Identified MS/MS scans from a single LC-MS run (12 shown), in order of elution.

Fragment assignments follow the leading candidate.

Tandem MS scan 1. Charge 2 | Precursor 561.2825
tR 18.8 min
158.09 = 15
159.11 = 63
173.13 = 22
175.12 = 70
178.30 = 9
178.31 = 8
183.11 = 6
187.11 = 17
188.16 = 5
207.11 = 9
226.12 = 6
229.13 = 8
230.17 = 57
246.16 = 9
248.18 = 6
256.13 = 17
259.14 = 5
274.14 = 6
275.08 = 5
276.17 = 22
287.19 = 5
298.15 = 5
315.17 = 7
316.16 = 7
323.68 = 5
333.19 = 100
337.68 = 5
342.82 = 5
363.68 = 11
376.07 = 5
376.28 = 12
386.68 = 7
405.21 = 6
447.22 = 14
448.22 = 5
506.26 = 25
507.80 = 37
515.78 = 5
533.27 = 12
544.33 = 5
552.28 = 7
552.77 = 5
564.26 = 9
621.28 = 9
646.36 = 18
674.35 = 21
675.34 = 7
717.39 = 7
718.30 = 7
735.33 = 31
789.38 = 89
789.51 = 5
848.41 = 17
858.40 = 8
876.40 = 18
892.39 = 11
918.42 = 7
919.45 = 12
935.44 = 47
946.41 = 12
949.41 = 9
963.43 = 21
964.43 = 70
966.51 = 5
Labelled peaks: 175.12 -> y1 +R, 246.16 -> y2 +A, 333.19 -> y3 +S, 448.22 -> y4 +D, 675.34 -> y6 +NL, 287.19 -> b1 +(+229.16)-G, 447.22 -> b2 +C(+57.02), 674.35 -> b4 +NL, 789.38 -> b5 +D, 876.40 -> b6 +S, 158.09 -> y1-NH3, 229.13 -> y2-NH3, 316.16 -> y3-NH3, 858.40 -> b6-H2O, 533.27 -> a3, 646.36 -> a4, 848.41 -> a6, 552.28 -> prec-H2O++, 552.77 -> prec-NH3++, 230.17 -> whole tag
Best match: (+229.16)-GC(+57.02)NLDSAR
Chance of being right: 99%
Cleavages seen: 6 of 7
Observed mass: 1120.550 Da

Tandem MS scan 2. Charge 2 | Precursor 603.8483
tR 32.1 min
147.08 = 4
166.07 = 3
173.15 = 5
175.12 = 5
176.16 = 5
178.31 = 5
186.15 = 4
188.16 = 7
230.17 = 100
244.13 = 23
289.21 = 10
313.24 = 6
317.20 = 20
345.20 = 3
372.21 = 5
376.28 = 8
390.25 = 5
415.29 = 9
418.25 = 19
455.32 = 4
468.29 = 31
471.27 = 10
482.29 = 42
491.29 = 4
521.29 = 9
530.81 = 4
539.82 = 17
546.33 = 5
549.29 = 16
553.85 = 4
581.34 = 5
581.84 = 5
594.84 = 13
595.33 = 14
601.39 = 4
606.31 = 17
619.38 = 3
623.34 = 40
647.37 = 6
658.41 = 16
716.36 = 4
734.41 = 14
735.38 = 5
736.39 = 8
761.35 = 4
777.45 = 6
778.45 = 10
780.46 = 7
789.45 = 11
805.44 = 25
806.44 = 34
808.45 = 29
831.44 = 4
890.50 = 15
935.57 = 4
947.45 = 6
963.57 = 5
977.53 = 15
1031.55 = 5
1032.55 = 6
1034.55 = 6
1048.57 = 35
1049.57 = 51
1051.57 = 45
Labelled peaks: 147.08 -> y1 +Q, 244.13 -> y2 +P, 601.39 -> y3 +K(+229.16), 658.41 -> y4 +G, 789.45 -> y5 +M, 890.50 -> y6 +T, 317.20 -> b1 +(+229.16)-S, 418.25 -> b2 +T, 549.29 -> b3 +M, 606.31 -> b4 +G, 963.57 -> b5 +K(+229.16), 482.29 -> b5++, 530.81 -> b6++ +P, 289.21 -> a1, 390.25 -> a2, 521.29 -> a3, 935.57 -> a5, 594.84 -> prec-H2O++, 595.33 -> prec-NH3++, 546.33 -> internal MGK(+229.16), 647.37 -> internal TMGK(+229.16), 230.17 -> whole tag
Best match: (+229.16)-STMGK(+229.16)PQ
Chance of being right: 99%
Cleavages seen: 6 of 6
Observed mass: 1205.682 Da

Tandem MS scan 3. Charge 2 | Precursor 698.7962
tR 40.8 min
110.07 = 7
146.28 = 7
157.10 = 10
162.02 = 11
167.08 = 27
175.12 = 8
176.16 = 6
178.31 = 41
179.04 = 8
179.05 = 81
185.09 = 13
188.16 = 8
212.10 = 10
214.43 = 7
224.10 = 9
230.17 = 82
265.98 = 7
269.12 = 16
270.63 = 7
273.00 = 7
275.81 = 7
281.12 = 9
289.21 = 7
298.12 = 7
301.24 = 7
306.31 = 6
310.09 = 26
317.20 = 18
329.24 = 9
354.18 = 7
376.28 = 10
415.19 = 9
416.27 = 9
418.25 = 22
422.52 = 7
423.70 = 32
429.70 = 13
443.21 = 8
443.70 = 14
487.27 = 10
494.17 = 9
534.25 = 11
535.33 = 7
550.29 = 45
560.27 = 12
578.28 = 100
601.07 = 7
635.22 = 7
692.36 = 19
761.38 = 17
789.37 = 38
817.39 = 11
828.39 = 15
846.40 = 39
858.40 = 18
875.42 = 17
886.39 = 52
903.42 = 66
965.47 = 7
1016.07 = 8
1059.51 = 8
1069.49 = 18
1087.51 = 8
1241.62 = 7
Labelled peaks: 179.05 -> y1 +C(+57.02), 310.09 -> y2 +M, 494.17 -> y4 +PS, 317.20 -> b1 +(+229.16)-S, 418.25 -> b2 +T, 578.28 -> b3 +C(+57.02), 789.37 -> b5 +PN, 846.40 -> b6 +G, 903.42 -> b7 +G, 1087.51 -> b9 +PS, 560.27 -> b3-H2O, 828.39 -> b6-H2O, 886.39 -> b7-NH3, 1069.49 -> b9-H2O, 289.21 -> a1, 550.29 -> a3, 761.38 -> a5, 875.42 -> a7, 1059.51 -> a9, 157.10 -> internal PS-CO, 167.08 -> internal PS-H2O, 185.09 -> internal PS, 212.10 -> internal PN, 269.12 -> internal PNG, 230.17 -> whole tag
Best match: (+229.16)-STC(+57.02)PNGGPSMC(+57.02)
Chance of being right: 99%
Cleavages seen: 8 of 10
Observed mass: 1395.578 Da

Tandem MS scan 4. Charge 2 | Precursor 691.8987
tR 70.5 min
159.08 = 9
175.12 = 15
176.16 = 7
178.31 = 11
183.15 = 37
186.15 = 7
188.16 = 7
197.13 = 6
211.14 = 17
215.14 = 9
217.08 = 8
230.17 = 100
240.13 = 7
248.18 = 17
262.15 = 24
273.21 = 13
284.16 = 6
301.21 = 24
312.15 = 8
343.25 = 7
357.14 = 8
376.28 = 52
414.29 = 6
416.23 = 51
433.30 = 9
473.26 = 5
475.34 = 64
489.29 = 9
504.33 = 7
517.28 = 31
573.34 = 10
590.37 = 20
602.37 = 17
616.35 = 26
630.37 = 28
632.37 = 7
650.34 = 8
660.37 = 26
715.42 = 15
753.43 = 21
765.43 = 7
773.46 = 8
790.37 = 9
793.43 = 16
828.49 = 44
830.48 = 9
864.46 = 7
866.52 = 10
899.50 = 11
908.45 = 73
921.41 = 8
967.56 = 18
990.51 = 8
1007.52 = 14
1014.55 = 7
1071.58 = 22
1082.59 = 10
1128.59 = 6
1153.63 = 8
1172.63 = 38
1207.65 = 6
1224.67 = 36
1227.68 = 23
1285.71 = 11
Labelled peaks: 376.28 -> y1 +K(+229.16), 475.34 -> y2 +V, 590.37 -> y3 +D, 753.43 -> y4 +Y, 866.52 -> y5 +L, 967.56 -> y6 +T, 1082.59 -> y7 +D, 301.21 -> b1 +(+229.16)-A, 416.23 -> b2 +D, 517.28 -> b3 +T, 630.37 -> b4 +L, 793.43 -> b5 +Y, 908.45 -> b6 +D, 1007.52 -> b7 +V, 573.34 -> y3-NH3, 273.21 -> a1, 489.29 -> a3, 602.37 -> a4, 765.43 -> a5, 230.17 -> whole tag
Best match: (+229.16)-ADTLYDVK(+229.16)
Chance of being right: 99%
Cleavages seen: 7 of 7
Observed mass: 1381.783 Da

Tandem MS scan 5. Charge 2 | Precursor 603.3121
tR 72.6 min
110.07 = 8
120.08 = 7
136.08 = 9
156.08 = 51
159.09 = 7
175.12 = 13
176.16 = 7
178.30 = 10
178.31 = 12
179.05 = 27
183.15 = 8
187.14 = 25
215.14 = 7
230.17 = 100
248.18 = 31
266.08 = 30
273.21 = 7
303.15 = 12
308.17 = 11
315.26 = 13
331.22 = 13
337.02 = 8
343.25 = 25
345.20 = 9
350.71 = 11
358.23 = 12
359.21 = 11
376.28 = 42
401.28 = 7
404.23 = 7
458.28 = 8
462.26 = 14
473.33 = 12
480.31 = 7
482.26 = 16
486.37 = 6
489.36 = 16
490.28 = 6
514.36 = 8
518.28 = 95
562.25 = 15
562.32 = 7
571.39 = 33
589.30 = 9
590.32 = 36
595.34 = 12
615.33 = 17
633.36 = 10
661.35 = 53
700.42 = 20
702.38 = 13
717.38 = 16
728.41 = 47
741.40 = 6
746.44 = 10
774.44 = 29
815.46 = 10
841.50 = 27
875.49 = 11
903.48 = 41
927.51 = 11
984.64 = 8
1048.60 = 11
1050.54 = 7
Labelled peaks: 156.08 -> y1 +H, 303.15 -> y2 +F, 331.22 -> b1 +(+229.16)-T, 462.26 -> b2 +M, 590.32 -> b3 +Q, 661.35 -> b4 +A, 774.44 -> b5 +L, 903.48 -> b6 +E, 1050.54 -> b7 +F, 562.32 -> a3, 633.36 -> a4, 746.44 -> a5, 875.49 -> a6, 110.07 -> imm H, 120.08 -> imm F, 230.17 -> whole tag
Best match: (+229.16)-TMQALEFH
Chance of being right: 99%
Cleavages seen: 7 of 7
Observed mass: 1204.610 Da

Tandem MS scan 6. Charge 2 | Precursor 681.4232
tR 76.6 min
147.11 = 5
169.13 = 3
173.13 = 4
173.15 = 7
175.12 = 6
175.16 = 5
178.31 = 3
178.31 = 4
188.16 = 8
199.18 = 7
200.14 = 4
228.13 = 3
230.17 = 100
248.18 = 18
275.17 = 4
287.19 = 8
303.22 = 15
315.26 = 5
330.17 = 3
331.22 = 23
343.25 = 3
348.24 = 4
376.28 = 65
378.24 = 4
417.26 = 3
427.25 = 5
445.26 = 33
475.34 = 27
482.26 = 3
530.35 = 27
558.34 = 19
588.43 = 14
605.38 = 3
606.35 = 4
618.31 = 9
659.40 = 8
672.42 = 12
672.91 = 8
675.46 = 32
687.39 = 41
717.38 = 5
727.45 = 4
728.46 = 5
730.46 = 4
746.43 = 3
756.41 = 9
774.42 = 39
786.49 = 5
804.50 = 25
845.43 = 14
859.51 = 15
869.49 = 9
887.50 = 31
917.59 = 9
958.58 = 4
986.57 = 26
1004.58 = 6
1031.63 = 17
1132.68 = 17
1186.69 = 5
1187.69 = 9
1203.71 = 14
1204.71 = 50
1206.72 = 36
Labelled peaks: 376.28 -> y1 +K(+229.16), 475.34 -> y2 +V, 588.43 -> y3 +L, 675.46 -> y4 +S, 804.50 -> y5 +E, 917.59 -> y6 +I, 1031.63 -> y7 +N, 331.22 -> b1 +(+229.16)-T, 445.26 -> b2 +N, 558.34 -> b3 +I, 687.39 -> b4 +E, 774.42 -> b5 +S, 887.50 -> b6 +L, 986.57 -> b7 +V, 786.49 -> y5-H2O, 427.25 -> b2-H2O, 756.41 -> b5-H2O, 869.49 -> b6-H2O, 303.22 -> a1, 417.26 -> a2, 530.35 -> a3, 659.40 -> a4, 746.43 -> a5, 859.51 -> a6, 958.58 -> a7, 672.42 -> prec-H2O++, 672.91 -> prec-NH3++, 200.14 -> internal NI-CO, 228.13 -> internal NI, 330.17 -> internal IES, 230.17 -> whole tag
Best match: (+229.16)-TNIESLVK(+229.16)
Chance of being right: 99%
Cleavages seen: 7 of 7
Observed mass: 1360.832 Da

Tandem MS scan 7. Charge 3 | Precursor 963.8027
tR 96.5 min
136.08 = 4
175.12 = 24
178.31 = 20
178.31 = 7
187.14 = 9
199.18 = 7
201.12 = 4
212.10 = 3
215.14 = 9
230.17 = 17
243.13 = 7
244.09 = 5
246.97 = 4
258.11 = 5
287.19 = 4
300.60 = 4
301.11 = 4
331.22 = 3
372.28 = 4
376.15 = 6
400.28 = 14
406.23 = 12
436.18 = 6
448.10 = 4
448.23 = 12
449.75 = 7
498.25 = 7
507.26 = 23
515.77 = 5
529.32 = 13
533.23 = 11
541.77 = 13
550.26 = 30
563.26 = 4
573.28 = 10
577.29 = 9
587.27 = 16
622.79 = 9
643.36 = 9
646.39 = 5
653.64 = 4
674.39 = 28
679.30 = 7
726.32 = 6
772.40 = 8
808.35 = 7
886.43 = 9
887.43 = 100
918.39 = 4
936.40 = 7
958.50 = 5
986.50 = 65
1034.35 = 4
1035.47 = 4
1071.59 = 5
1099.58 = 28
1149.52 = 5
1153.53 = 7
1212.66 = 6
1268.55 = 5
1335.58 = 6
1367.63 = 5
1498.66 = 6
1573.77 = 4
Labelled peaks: 175.12 -> y1 +R, 550.26 -> y4 +PYD, 679.30 -> y5 +E, 808.35 -> y6 +E, 936.40 -> y7 +Q, 1035.47 -> y8 +V, 1149.52 -> y9 +N, 1335.58 -> y11 +GE, 287.19 -> b1 +(+229.16)-G, 400.28 -> b2 +L, 529.32 -> b3 +E, 643.36 -> b4 +N, 772.40 -> b5 +E, 887.43 -> b6 +D, 986.50 -> b7 +V, 1099.58 -> b8 +I, 1212.66 -> b9 +I, 436.18 -> y3-NH3, 533.23 -> y4-NH3, 918.39 -> y7-H2O, 372.28 -> a2, 958.50 -> a7, 1071.59 -> a8, 215.14 -> internal LE-CO, 243.13 -> internal LE, 244.09 -> internal EN, 258.11 -> internal QE, 301.11 -> internal NGE, 376.15 -> internal PYD, 136.08 -> imm Y, 230.17 -> whole tag
Best match: (+229.16)-GLENEDVIIEVNGENVQEEPYDR
Chance of being right: 99%
Cleavages seen: 17 of 22
Observed mass: 2888.386 Da

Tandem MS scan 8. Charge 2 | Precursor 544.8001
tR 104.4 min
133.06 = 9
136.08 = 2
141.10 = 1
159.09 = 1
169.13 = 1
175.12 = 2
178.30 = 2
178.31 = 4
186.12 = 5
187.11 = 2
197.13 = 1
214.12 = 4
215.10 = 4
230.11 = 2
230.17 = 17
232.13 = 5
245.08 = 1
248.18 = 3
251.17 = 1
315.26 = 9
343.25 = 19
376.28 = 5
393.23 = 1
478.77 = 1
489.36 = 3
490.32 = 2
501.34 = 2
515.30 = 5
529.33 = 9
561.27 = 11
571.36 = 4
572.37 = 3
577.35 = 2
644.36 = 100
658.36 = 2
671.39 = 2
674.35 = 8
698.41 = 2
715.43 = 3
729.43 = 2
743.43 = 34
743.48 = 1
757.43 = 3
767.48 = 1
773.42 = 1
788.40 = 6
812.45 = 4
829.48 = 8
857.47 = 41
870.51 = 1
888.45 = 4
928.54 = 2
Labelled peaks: 133.06 -> y1 +N, 232.13 -> y2 +V, 343.25 -> b1 +(+229.16)-I, 529.33 -> b2 +W, 644.36 -> b3 +D, 743.43 -> b4 +V, 857.47 -> b5 +N, 214.12 -> y2-H2O, 215.10 -> y2-NH3, 315.26 -> a1, 501.34 -> a2, 715.43 -> a4, 829.48 -> a5, 159.09 -> imm W, 230.17 -> whole tag
Best match: (+229.16)-IWDVNVN
Chance of being right: 99%
Cleavages seen: 6 of 6
Observed mass: 1087.586 Da

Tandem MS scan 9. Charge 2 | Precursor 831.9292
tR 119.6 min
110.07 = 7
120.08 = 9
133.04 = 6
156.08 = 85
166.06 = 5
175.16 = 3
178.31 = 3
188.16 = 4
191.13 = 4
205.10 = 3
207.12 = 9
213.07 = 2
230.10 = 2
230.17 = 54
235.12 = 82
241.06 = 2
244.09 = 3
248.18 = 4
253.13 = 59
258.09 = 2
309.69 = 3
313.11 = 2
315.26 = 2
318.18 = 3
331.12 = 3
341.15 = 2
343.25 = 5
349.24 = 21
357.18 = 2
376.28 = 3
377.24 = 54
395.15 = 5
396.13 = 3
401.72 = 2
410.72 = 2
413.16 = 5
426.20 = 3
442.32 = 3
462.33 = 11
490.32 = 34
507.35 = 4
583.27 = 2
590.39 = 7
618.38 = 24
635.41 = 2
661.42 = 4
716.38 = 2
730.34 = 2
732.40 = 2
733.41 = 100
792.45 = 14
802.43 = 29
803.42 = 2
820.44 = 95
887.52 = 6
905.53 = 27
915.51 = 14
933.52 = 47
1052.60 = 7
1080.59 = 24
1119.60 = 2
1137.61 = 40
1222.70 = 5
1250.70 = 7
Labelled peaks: 156.08 -> y1 +H, 253.13 -> y2 +P, 413.16 -> y3 +C(+57.02), 583.27 -> y5 +GL, 730.34 -> y6 +F, 377.24 -> b1 +(+229.16)-F, 490.32 -> b2 +I, 618.38 -> b3 +Q, 733.41 -> b4 +D, 820.44 -> b5 +S, 933.52 -> b6 +I, 1080.59 -> b7 +F, 1137.61 -> b8 +G, 1250.70 -> b9 +L, 235.12 -> y2-H2O, 395.15 -> y3-H2O, 716.38 -> b4-NH3, 802.43 -> b5-H2O, 803.42 -> b5-NH3, 915.51 -> b6-H2O, 1119.60 -> b8-H2O, 349.24 -> a1, 462.33 -> a2, 590.39 -> a3, 792.45 -> a5, 905.53 -> a6, 1052.60 -> a7, 1222.70 -> a9, 205.10 -> internal FG, 230.10 -> internal C(+57.02)P-CO, 244.09 -> internal QD, 258.09 -> internal C(+57.02)P, 313.11 -> internal QDS-H2O, 318.18 -> internal IFG, 331.12 -> internal QDS, 357.18 -> internal IQD, 110.07 -> imm H, 120.08 -> imm F, 133.04 -> imm C(cam), 230.17 -> whole tag
Best match: (+229.16)-FIQDSIFGLC(+57.02)PH
Chance of being right: 99%
Cleavages seen: 11 of 11
Observed mass: 1661.844 Da

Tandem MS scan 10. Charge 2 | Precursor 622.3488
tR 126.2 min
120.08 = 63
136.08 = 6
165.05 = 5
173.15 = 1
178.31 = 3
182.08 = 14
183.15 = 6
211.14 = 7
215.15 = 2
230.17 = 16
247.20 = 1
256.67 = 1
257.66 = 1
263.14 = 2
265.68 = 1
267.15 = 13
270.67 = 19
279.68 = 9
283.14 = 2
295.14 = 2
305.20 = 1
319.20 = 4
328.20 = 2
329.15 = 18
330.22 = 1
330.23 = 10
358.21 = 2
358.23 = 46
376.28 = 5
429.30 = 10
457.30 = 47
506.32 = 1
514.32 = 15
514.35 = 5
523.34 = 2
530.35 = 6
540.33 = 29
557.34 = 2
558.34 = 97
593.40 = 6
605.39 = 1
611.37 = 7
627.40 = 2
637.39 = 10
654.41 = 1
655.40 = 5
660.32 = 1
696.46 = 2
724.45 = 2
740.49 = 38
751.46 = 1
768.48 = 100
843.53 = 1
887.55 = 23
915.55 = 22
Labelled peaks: 182.08 -> y1 +Y, 329.15 -> y2 +F, 358.23 -> b1 +(+229.16)-Q, 457.30 -> b2 +V, 558.34 -> b3 +T, 655.40 -> b4 +P, 768.48 -> b5 +L, 915.55 -> b6 +F, 540.33 -> b3-H2O, 637.39 -> b4-H2O, 751.46 -> b5-NH3, 330.23 -> a1, 429.30 -> a2, 530.35 -> a3, 627.40 -> a4, 740.49 -> a5, 887.55 -> a6, 183.15 -> internal PL-CO, 211.14 -> internal PL, 267.15 -> internal FF-CO, 295.14 -> internal FF, 358.21 -> internal PLF, 120.08 -> imm F, 136.08 -> imm Y, 230.17 -> whole tag
Best match: (+229.16)-QVTPLFFY
Chance of being right: 99%
Cleavages seen: 7 of 7
Observed mass: 1242.683 Da

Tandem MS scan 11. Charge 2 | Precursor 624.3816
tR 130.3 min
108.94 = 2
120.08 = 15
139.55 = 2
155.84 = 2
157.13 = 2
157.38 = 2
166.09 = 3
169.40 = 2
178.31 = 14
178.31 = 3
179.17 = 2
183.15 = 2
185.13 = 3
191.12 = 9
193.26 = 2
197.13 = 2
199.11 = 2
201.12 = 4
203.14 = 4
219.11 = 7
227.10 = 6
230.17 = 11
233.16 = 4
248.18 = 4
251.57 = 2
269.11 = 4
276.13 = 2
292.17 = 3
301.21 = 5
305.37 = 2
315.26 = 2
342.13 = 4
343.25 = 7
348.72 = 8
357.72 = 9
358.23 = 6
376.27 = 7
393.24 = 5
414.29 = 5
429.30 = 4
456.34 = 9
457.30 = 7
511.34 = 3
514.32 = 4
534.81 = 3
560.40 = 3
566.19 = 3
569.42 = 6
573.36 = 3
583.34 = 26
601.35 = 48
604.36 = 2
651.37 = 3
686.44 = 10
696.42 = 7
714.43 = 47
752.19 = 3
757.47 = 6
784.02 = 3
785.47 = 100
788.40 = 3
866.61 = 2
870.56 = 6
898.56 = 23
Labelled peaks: 203.14 -> y2 +AL, 358.23 -> b2 +(+229.16)-GA, 457.30 -> b3 +V, 514.32 -> b4 +G, 601.35 -> b5 +S, 714.43 -> b6 +L, 785.47 -> b7 +A, 898.56 -> b8 +L, 185.13 -> y2-H2O, 583.34 -> b5-H2O, 696.42 -> b6-H2O, 429.30 -> a3, 573.36 -> a5, 686.44 -> a6, 757.47 -> a7, 870.56 -> a8, 191.12 -> internal FA-CO, 201.12 -> internal SL, 219.11 -> internal FA, 120.08 -> imm F, 230.17 -> whole tag
Best match: (+229.16)-GAVGSLALFAL
Chance of being right: 98%
Cleavages seen: 8 of 10
Observed mass: 1246.749 Da

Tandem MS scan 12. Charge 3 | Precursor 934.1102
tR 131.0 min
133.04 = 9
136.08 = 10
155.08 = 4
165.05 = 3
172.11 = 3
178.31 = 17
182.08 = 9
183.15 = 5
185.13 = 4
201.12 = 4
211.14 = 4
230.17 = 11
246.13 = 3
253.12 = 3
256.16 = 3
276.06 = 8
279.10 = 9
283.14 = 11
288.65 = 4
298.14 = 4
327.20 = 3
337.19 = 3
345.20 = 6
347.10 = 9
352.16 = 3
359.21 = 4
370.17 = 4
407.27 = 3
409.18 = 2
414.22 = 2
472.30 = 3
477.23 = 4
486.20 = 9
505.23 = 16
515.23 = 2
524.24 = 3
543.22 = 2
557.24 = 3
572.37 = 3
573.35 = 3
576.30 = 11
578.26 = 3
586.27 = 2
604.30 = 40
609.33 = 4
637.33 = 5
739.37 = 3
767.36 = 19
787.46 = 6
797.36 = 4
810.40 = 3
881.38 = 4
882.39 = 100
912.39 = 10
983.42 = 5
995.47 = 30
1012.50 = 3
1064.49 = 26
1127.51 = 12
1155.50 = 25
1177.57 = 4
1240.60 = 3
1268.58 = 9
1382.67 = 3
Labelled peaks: 182.08 -> y1 +Y, 253.12 -> y2 +A, 345.20 -> b1 +(+229.16)-D, 505.23 -> b2 +C(+57.02), 604.30 -> b3 +V, 767.36 -> b4 +Y, 882.39 -> b5 +D, 995.47 -> b6 +L, 1155.50 -> b7 +C(+57.02), 1268.58 -> b8 +L, 477.23 -> a2, 576.30 -> a3, 739.37 -> a4, 1127.51 -> a7, 155.08 -> internal PG, 183.15 -> internal LP-CO, 185.13 -> internal AL, 211.14 -> internal LP, 256.16 -> internal ALA, 276.06 -> internal C(+57.02)D, 279.10 -> internal YD, 283.14 -> internal PGQ, 327.20 -> internal ALAA, 347.10 -> internal C(+57.02)DA, 370.17 -> internal PGQS, 486.20 -> internal PLC(+57.02)D, 524.24 -> internal PGQSGP, 557.24 -> internal PLC(+57.02)DA, 133.04 -> imm C(cam), 136.08 -> imm Y, 230.17 -> whole tag
Best match: (+229.16)-DC(+57.02)VYDLC(+57.02)LLPGQSGPLC(+57.02)DALAAY
Chance of being right: 90%
Cleavages seen: 10 of 22
Observed mass: 2799.309 Da

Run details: The sample is from Mus musculus. Sample details: material: jejunal tissue. Digestion of the proteins employed trypsin. These are HCD spectra acquired on Orbitrap Fusion Lumos.